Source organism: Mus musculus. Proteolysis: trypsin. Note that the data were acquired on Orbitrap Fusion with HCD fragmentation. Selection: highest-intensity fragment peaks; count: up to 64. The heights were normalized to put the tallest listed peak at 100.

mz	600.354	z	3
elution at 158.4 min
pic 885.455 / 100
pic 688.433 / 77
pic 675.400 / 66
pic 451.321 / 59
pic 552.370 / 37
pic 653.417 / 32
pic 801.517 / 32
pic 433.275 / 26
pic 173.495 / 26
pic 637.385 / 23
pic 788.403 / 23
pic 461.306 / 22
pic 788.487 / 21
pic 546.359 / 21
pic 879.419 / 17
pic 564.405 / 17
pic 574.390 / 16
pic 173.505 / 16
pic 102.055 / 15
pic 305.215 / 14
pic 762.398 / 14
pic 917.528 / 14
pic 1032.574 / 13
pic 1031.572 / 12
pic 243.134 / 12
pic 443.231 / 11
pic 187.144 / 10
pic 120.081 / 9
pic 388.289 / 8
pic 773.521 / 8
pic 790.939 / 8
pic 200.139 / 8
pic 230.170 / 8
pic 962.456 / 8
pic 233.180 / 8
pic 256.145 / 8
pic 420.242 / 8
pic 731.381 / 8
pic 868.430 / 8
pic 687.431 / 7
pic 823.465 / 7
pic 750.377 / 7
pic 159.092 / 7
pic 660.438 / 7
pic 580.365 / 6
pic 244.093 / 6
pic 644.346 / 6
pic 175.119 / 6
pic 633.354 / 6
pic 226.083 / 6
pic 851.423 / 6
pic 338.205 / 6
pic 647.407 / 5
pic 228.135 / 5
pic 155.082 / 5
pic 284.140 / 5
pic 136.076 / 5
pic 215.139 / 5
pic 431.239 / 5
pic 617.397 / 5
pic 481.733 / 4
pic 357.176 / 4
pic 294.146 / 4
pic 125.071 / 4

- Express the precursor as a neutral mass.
  Evaluating 3 × (m/z − 1.00728) gives 1798.040 Da.

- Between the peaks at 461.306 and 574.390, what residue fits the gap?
  Here the gap is 113.084, a match for leucine or isoleucine (L/I) with its residue mass of 113.084.

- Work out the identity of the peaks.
  y1 +R 175.119
y4 +AGQ 431.239
y7 +GGV 644.346
y8 +S 731.381
y9 +G 788.403
y10 +P 885.455
y10²⁺ 443.231
b2 +[TMTpro]-GV 461.306
b3 +I 574.390
b4 +N 688.433
b5 +I 801.517
y10-NH3 868.430
a4 660.438
a5 773.521
internal GVA 228.135
tag ion 305.215

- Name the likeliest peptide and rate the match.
  [TMTpro]-GVINIIPGSGGVAGQR
Match confidence: 0.99
Looks chimeric with: [TMTpro]-QLELENLTTK[TMTpro] (3+, m/z 599.69): y1 451.321, b2 546.359, y2 552.370, y3 653.417, b3 675.400, b4 788.487, b5 917.528, b6 1031.572